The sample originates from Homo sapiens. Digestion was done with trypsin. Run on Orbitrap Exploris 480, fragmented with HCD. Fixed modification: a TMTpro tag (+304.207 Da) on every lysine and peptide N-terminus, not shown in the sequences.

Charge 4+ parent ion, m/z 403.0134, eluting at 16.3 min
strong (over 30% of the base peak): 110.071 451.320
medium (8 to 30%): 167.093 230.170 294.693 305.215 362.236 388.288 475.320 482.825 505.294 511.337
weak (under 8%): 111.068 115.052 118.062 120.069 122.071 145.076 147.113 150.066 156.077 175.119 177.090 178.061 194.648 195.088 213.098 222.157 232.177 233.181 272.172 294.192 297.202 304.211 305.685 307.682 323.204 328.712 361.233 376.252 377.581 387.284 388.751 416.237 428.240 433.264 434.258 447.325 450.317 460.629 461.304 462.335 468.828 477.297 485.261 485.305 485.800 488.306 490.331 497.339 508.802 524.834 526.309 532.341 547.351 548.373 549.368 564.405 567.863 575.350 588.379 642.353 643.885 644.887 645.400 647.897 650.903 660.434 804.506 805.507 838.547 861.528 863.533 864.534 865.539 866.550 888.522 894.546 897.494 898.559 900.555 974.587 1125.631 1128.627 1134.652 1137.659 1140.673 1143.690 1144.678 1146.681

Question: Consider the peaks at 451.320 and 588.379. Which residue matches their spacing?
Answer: Delta = 137.059; match: histidine (H) (residue mass 137.059).

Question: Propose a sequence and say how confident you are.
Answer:
1. GLGKGHK [99%]

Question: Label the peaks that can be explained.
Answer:
451.32: y(1)
588.38: y(2)
294.69: y(2)^2
645.40: y(3)
323.20: y(3)^2
567.86: y(5)^2
362.24: b(1)
475.32: b(2)
532.34: b(3)
482.83: b(4)^2
511.34: b(5)^2
447.33: a(2)
167.09: int(GH-CO)
195.09: int(GH)
462.34: int(GK-CO)
490.33: int(GK)
547.35: int(GKG)
660.43: int(LGKG)
110.07: Imm-H
305.22: cleaved tag

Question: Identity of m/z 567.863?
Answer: What appears at m/z 567.863 is y(5)^2, namely the last 5 residues (GKGHK), charge 2+.

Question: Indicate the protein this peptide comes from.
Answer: Large ribosomal subunit protein eL15 (RPL15, P61313), residues 173 to 179.

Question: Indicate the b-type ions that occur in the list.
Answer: b1, b2, b3, b4 and b5.

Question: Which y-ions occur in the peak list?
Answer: y1, y2, y3 and y5.